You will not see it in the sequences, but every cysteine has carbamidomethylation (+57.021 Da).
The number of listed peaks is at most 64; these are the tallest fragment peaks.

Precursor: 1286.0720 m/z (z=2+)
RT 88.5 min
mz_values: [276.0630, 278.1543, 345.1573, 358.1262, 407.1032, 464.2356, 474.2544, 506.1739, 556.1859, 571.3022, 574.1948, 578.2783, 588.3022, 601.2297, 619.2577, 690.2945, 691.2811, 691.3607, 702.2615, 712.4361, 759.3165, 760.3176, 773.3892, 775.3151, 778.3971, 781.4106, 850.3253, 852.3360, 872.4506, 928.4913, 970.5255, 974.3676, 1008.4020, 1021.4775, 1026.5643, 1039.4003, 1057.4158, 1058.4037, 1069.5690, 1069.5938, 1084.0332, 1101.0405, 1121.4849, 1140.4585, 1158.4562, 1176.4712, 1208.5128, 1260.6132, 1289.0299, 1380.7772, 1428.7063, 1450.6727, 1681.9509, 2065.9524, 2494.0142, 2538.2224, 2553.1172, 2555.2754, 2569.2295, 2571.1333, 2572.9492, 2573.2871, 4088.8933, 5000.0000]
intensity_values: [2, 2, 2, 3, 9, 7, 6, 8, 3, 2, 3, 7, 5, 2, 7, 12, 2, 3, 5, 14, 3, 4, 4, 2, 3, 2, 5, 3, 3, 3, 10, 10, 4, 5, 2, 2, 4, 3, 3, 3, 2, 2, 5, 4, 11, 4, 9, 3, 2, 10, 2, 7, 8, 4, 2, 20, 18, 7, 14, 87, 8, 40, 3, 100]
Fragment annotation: y2 (278.1543), y3 (464.2356), y4 (578.2783), y5 (691.3607), y6 (778.3971), y8 (1021.4775), y13 (1450.6727), y19 (2065.9524), b2 (276.0630), b3 (407.1032), b4 (506.1739), b5 (619.2577), b6 (690.2945), b7 (850.3253), b9 (1008.4020), b10 (1121.4849), b11 (1208.5128), p (2571.1333)
Best hit: DCMVLACSALSGDGINESINWMK 0.99
PTMs: only the fixed ones
Elemental formula: C106H171N29O37S4
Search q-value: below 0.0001
Neutral mass: 2570.129 Da
Order taken from the database: D1-C2, S8-A9, G12-I15, N16-E17, M22-K23

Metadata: Sample organism: Adineta vaga. Sample conditions: material: whole animal soluble protein extract. Digest: trypsin. Note that the instrument was timsTOF Pro.